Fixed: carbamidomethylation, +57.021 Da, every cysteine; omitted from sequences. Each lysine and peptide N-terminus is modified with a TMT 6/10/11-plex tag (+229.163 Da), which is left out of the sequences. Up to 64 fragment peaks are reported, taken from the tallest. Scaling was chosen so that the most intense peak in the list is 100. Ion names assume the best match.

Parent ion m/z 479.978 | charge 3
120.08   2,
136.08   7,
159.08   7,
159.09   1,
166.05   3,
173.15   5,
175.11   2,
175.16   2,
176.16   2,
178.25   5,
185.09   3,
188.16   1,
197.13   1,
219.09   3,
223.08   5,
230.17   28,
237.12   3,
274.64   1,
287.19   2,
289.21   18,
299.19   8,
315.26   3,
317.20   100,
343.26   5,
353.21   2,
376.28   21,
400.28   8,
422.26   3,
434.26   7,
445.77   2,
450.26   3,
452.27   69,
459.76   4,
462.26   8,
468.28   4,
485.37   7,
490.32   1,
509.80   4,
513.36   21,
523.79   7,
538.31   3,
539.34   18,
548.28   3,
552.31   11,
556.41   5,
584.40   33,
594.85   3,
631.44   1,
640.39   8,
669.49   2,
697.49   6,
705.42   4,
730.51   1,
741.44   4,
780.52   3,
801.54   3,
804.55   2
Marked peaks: 376.28 (y1 +K), 539.34 (y2 +Y), 640.39 (y3 +T), 741.44 (y4 +T), 343.26 (b1 +L), 400.28 (b2 +G), 513.36 (b3 +L), 584.40 (b4 +A), 697.49 (b5 +L), 780.52 (b6-18), 315.26 (a1), 485.37 (a3), 556.41 (a4), 669.49 (a5), 136.08 (imm(Y)), 230.17 (cleaved tag)
Potential peptides:
  LGLALTTYK [99%]
Modifications: only the fixed ones
Molecular formula: C62[13C]8H118N12[15N]2O17
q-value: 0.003
Protein: Redox-sensing transcriptional repressor Rex (rex, B8FVF9)
Location: 94-102
Protein's organism: Desulfitobacterium hafniense
Precursor neutral mass: 1436.912 Da
Cleavage: one end was not made by the enzyme

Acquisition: organism=Desulfitobacterium hafniense DCB-2. Conditions of this sample: strain: DCB-2; material: cells; extract: OFF-Gel peptide fraction; fraction: 12. Digestion: trypsin. Fragmentation by HCD; spectra measured on Orbitrap Fusion Lumos.